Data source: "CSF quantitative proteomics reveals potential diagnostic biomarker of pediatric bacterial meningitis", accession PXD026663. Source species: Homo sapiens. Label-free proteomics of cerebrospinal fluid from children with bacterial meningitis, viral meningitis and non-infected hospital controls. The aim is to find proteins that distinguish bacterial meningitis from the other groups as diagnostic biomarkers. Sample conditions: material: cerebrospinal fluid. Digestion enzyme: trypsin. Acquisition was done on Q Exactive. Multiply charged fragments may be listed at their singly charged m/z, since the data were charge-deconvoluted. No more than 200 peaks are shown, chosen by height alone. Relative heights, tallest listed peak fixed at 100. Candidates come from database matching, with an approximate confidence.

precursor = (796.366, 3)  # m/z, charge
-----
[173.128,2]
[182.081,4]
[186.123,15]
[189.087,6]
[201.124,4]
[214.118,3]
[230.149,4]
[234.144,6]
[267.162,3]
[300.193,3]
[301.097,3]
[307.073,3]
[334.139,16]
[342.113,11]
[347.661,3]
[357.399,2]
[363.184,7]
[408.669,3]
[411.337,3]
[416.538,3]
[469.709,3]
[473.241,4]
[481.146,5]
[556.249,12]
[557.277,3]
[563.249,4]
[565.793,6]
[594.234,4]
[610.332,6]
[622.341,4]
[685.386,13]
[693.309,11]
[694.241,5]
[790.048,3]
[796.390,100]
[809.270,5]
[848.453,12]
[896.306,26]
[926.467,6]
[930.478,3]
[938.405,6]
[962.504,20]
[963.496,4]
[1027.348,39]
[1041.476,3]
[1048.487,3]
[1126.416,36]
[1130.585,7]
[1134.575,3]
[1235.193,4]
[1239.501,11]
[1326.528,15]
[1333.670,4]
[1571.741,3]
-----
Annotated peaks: y1 +Y 182.081; y2 +C(+57.02) 342.113; y7 809.270; y8 +S 896.306; y9 +M 1027.348; y10 +V 1126.416; y11 +L 1239.501; y12 +S 1326.528; b2 +ST 189.087; b7 685.386; b8 +Y 848.453; b9 +N 962.504; b9-NH3^2+ 473.241; b11-H2O 1130.585; b11-H2O^2+ 565.793; b12-H2O^2+ 622.341; int. SL-CO 173.128; int. GK 186.123; int. SL 201.124; int. NV 214.118; int. VSL 300.193
Peptide matches:
1. STGKPTLYNVSLVMSDTAGTC(+57.02)Y plus a sodium ion in place of a proton (+21.982 Da), site not determined (90%)
Protein: Immunoglobulin mu heavy chain (P0DOX6)
Location: 555-576
Protein's organism: Homo sapiens
Measured neutral mass: 2386.076 Da